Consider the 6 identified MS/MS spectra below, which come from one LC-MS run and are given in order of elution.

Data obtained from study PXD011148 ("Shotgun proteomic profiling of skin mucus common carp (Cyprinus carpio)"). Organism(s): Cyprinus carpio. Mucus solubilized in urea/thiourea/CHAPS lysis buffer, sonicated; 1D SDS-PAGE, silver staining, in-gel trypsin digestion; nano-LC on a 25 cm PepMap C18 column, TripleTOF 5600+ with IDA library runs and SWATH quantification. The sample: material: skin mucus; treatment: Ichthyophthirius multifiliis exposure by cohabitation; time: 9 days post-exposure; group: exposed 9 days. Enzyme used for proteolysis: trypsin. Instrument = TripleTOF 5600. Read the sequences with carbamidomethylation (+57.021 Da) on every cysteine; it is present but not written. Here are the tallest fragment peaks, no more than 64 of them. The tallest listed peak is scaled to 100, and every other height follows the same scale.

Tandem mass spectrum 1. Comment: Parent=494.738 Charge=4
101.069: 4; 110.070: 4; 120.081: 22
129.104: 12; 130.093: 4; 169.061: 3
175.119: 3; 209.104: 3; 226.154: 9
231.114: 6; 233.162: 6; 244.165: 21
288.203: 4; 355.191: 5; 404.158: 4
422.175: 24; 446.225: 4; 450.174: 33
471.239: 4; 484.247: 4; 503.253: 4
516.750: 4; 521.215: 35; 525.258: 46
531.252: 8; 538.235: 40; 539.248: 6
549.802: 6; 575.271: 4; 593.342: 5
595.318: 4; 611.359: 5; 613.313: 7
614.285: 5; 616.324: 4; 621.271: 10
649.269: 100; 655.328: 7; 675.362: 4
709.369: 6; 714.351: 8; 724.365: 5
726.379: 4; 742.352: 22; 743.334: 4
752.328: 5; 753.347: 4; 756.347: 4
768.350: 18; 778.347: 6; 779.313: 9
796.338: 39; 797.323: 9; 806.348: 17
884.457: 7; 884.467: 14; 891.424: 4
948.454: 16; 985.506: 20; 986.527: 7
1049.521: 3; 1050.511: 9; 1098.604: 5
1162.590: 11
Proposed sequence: EGSGHAQFITGTDRM[Oxidation]QPK
Estimated probability: 90%
Share of listed intensity explained: 58% | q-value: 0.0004
Labelled peaks: 110.070 immonium H, 120.081 immonium F, 129.104 y1-H2O+, 169.061 b2-H2O+, 209.104 internal HA, 226.154 y2-H2O+, 244.165 y2+, 355.191 y3-NH3+, 446.225 y7++, 450.174 b5-H2O+, 516.750 y9-NH3++, 521.215 b6-H2O+, 525.258 y9++, 611.359 y5-CH4SO+, 649.269 b7-H2O+, 655.328 y11++, 675.362 y5+, 796.338 b8-H2O+, 797.323 b8-NH3+, 884.457 y8-CH4SO+, 891.424 y7+, 948.454 y8+, 985.506 y9-CH4SO+, 1049.521 y9+, 1162.590 y10+

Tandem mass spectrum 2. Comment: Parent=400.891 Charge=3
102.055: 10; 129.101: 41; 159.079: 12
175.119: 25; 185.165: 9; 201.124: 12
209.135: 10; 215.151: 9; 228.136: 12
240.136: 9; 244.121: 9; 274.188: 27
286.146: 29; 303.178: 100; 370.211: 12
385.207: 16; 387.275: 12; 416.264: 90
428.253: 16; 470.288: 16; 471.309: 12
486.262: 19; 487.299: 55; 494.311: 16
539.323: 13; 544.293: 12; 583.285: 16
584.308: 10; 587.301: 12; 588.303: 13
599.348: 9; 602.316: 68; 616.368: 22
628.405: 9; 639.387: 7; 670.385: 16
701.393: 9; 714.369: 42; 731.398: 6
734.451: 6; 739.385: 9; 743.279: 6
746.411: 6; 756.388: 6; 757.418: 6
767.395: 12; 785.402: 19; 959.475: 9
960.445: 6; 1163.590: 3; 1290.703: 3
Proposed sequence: IKDLEDALQR
Estimated probability: 98%
Share of listed intensity explained: 52% | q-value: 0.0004
Labelled peaks: 102.055 immonium E, 175.119 y1+, 286.146 y2-NH3+, 303.178 y2+, 416.264 y3+, 487.299 y4+, 544.293 y9++, 584.308 y5-H2O+, 599.348 b5+, 602.316 y5+, 714.369 b6+, 767.395 b7-H2O+, 785.402 b7+, 959.475 y8+

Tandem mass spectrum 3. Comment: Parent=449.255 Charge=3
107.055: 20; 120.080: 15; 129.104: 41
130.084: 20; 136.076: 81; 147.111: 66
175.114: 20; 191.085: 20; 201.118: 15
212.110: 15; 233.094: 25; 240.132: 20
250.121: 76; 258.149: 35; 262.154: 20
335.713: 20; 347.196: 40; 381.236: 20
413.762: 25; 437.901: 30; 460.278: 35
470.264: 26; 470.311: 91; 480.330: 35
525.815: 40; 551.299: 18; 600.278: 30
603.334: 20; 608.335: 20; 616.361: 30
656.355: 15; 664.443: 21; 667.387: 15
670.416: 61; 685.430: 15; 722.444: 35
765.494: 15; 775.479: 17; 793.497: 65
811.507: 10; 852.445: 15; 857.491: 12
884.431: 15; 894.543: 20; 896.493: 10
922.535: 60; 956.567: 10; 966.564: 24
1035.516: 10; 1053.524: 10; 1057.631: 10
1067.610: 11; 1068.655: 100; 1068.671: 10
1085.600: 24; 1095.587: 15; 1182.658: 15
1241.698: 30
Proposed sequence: NYELRPIIAEK
Estimated probability: 99%
Share of listed intensity explained: 49% | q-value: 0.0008
Labelled peaks: 129.104 y1-H2O+, 130.084 y1-NH3+, 136.076 immonium Y, 147.111 y1+, 250.121 a2+, 258.149 y2-H2O+, 335.713 y6++, 347.196 y3+, 413.762 y7++, 460.278 y4+, 470.311 y8++, 480.330 internal LRPI, 525.815 y9-H2O++, 616.361 y10++, 670.416 y6+, 1068.655 y9+

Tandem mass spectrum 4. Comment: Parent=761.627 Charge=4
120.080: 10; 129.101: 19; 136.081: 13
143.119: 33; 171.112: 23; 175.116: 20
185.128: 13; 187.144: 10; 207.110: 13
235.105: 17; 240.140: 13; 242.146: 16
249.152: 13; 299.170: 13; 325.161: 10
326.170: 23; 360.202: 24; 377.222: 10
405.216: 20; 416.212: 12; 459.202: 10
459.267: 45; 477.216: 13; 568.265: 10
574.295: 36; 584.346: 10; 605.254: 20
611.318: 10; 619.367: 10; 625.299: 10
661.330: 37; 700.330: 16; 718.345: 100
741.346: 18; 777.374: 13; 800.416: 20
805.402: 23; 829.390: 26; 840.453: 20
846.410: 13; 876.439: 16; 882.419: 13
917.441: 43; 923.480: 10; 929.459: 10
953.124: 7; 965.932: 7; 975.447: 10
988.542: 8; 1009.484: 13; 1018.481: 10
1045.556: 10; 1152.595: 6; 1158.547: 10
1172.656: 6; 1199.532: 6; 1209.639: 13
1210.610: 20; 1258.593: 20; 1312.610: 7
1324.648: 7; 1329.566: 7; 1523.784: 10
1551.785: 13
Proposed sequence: GIAYLEFKSEAIAEKAM[Oxidation]EEAQGSDVQGR
Estimated probability: 90%
Share of listed intensity explained: 49% | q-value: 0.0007
Labelled peaks: 120.080 immonium F, 143.119 a2+, 171.112 b2+, 175.116 y1+, 185.128 internal IA, 235.105 internal AY, 242.146 b3+, 360.202 y3+, 405.216 b4+, 416.212 internal KSEA, 459.267 y4+, 574.295 y5+, 661.330 y6+, 700.330 y7-H2O+, 718.345 y7+, 829.390 y8-NH3+, 846.410 y8+, 917.441 y9+, 1209.639 b11+

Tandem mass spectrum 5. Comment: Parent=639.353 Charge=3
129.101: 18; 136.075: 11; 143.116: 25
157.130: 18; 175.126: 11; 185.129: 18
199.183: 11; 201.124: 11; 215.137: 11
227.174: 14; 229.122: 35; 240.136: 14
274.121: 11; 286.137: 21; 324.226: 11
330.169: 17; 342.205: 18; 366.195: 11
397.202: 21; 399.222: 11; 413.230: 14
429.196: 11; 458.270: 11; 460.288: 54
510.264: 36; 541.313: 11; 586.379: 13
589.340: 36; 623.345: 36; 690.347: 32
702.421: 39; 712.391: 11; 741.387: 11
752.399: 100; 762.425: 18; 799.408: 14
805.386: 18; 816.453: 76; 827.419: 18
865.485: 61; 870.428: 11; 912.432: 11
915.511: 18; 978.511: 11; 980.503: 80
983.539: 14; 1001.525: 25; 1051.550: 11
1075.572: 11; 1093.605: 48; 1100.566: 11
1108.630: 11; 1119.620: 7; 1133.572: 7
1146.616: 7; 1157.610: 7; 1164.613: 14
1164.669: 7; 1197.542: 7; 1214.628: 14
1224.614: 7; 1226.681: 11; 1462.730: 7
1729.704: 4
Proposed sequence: GLDFEKTPLVNLEITAR
Estimated probability: 90%
Share of listed intensity explained: 30% | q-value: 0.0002
Labelled peaks: 143.116 a2+, 286.137 b3+, 458.270 y8++, 460.288 y4+, 589.340 y5+, 690.347 b6+, 702.421 y6+, 816.453 y7+, 870.428 b8-H2O+, 915.511 y8+, 983.539 b9-H2O+, 1001.525 b9+, 1108.630 y10-NH3+, 1214.628 b11+

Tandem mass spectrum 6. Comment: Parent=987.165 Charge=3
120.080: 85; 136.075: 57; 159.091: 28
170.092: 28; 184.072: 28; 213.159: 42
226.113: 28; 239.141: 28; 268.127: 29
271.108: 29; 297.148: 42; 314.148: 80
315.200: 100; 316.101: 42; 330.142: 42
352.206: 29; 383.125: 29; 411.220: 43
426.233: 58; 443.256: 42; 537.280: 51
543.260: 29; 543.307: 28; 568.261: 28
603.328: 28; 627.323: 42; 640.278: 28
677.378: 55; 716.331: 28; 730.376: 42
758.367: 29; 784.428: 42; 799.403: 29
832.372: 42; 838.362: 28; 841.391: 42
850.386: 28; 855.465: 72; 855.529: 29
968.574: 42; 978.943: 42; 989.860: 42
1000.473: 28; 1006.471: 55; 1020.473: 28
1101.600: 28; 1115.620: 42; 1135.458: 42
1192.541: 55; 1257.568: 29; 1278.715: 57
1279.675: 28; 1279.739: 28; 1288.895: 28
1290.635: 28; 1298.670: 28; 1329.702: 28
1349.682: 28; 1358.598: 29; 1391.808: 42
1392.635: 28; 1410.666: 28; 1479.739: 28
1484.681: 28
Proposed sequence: TPDTPFSLFEGM[Oxidation]AGTIYFLADLLQPAK
Estimated probability: 90%
Share of listed intensity explained: 29% | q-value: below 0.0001 | Protein: Glutathione S-transferase LANCL1 (LOC109064239, A0A8C1VFZ2) | Organism: Cyprinus carpio
Labelled peaks: 120.080 immonium F, 136.075 immonium Y, 315.200 y3+, 426.233 y4-NH3+, 443.256 y4+, 841.391 b8-H2O+, 968.574 y9+, 1006.471 b9+, 1115.620 y10+, 1192.541 b11+, 1278.715 y11+, 1391.808 y12+, 1392.635 b13-H2O+